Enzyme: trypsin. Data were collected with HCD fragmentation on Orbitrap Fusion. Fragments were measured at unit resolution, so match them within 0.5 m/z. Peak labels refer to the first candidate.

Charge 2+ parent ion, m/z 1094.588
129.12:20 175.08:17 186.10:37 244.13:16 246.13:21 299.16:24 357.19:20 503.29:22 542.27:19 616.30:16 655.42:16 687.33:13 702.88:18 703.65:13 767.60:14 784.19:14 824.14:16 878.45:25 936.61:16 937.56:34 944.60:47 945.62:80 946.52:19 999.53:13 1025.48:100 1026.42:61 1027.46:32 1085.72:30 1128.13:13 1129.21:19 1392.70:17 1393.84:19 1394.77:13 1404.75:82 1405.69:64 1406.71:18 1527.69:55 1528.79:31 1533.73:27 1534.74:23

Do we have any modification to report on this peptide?
No, none to report.

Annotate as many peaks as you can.
m/z 175.08: y1
m/z 246.13: y2
m/z 503.29: y4
m/z 616.30: y5
m/z 687.33: y6
m/z 937.56: y8
m/z 1404.75: y12
m/z 702.88: y12^2
m/z 1533.73: y13
m/z 767.60: y13^2
m/z 824.14: y14^2
m/z 945.62: y16^2
m/z 186.10: b2
m/z 299.16: b3
m/z 542.27: b5
m/z 655.42: b6
m/z 357.19: y3-H2O
m/z 936.61: y16-H2O^2
m/z 1085.72: precursor-H2O^2
m/z 1405.69: y12 iso1
m/z 1534.74: y13 iso1

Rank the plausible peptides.
GQIQDIEPEQIHLAIKEAR
Confidence: 0.99